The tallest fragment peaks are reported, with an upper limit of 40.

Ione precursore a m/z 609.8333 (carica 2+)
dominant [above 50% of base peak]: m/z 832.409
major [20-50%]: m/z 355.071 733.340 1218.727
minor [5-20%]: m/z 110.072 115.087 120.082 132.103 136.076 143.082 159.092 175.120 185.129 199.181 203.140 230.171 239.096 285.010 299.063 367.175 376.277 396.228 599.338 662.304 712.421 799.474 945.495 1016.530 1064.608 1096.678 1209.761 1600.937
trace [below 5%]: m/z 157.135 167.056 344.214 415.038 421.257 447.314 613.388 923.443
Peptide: (tmt)-EMGDAVLAAL
Match probability: 99%
Alternative assignments: nothing close
Modifications: a TMT 6/10/11-plex tag on the N-terminus | Molecular formula: C50[13C]4H92N11[15N]O17S | Precursor mass error: -0.7 ppm | Share of listed intensity explained: 50% | Protein: 3-isopropylmalate dehydrogenase (leuB3, Q0K8H0) | Protein's organism: Cupriavidus necator | Order not shown by the fragments: E1-D4
Ion assignments: 115.087 -> int(AA-CO); 132.103 -> y1+; 143.082 -> int(AA); 185.129 -> y2-H2O+; 203.140 -> y2+; 230.171 -> whole tag; 662.304 -> b4+; 733.340 -> b5+; 832.409 -> b6+; 945.495 -> b7+; 1016.530 -> b8+

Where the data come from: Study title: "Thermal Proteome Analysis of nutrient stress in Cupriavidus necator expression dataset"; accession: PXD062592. The analysed material came from Cupriavidus necator H16. Conditions of this sample: strain: H16; material: cells. Proteolysis was carried out with trypsin. Mass spectrometer: Q Exactive. Processing: isotope clusters collapsed and converted to charge 1; other peaks left as measured.